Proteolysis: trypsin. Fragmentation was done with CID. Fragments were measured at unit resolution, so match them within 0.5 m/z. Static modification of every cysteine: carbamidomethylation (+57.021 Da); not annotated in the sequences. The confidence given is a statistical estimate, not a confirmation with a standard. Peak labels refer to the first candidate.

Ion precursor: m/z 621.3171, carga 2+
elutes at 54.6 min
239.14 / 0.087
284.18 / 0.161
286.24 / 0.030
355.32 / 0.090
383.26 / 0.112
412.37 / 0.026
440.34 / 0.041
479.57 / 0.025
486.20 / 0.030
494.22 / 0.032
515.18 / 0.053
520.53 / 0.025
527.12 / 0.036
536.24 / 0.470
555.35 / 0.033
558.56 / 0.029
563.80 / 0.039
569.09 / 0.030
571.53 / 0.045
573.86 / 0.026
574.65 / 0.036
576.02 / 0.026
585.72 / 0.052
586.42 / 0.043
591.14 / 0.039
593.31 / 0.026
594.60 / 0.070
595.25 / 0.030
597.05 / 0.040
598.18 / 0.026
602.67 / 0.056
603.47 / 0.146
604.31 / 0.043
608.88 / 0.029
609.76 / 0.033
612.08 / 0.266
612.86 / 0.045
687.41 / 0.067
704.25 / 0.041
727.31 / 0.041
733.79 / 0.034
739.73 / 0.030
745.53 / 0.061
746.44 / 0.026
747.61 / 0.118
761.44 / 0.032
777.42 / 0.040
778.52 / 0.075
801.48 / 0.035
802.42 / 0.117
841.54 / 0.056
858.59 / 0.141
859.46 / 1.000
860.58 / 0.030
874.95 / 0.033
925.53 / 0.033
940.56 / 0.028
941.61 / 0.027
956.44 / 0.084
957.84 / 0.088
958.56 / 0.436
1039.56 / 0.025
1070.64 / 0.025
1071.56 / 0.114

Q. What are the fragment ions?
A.
286.24 → y2 +MK[+8.0142]
515.18 → y4 +ND
586.42 → y5 +A
687.41 → y6 +T
802.42 → y7 +D
859.46 → y8 +G
958.56 → y9 +V
1071.56 → y10 +I
536.24 → y10^2
284.18 → b3 +VAI
383.26 → b4 +V
440.34 → b5 +G
555.35 → b6 +D
727.31 → b8 +TA
956.44 → b10 +ND
940.56 → y9-H2O
1070.64 → b11-NH3
355.32 → a4
412.37 → a5
612.08 → precursor-H2O^2
860.58 → y8 iso1

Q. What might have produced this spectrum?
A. VAIVGDTANDMK[+8.0142]
Reliability: 0.99

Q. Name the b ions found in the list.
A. b3, b4, b5, b6, b8 and b10.

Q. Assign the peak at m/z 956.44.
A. It is b10 at m/z 956.44: the first 10 residues (VAIVGDTAND), charge 1+.

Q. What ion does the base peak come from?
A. The peak at m/z 859.46 comes from y8, that is, the last 8 residues (GDTANDMK), charge 1+.